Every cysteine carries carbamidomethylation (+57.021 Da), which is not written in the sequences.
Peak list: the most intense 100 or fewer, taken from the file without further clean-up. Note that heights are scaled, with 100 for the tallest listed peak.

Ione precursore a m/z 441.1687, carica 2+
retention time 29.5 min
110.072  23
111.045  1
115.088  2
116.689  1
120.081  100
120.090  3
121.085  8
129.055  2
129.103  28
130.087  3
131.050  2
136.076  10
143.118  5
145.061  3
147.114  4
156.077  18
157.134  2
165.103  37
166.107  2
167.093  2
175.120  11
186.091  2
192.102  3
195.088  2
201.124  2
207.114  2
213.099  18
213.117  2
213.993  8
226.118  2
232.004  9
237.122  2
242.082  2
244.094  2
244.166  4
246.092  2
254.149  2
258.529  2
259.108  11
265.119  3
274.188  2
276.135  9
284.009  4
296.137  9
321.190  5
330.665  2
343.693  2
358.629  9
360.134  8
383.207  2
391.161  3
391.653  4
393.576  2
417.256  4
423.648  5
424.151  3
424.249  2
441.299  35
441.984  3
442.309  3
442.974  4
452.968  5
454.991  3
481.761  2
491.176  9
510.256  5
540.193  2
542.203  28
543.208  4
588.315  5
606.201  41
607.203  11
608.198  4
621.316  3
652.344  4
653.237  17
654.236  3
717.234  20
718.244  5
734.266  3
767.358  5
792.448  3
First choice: FQDMM[Oxidation]GH - high, 95%
Mods: oxidation on M5 | Calculated monoisotopic mass: 880.3208 Da | Precursor mass error: +2.4 ppm | Matched intensity: 52% | Bond coverage: 6 of 6 | Protein's organism: Homo sapiens | Measured neutral mass: 880.323 Da | Residues whose order the peaks leave open: none
What each peak is: 110.072 [imm(H)] | 120.081 [imm(F)] | 121.085 [imm(F) isotope] | 156.077 [y1] | 195.088 [y2-H2O] | 213.099 [y2] | 244.094 [QD internal] | 246.092 [y4++] | 259.108 [b2-NH3] | 276.135 [b2] | 296.137 [y3-CH4SO] | 358.629 [y6-H2O++] | 360.134 [y3] | 391.161 [b3] | 491.176 [y4] | 542.203 [y5-CH4SO] | 543.208 [y5-CH4SO isotope] | 606.201 [y5] | 607.203 [y5 isotope] | 717.234 [y6-NH3] | 734.266 [y6]

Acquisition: Biological source: Homo sapiens. Acquired with HCD fragmentation.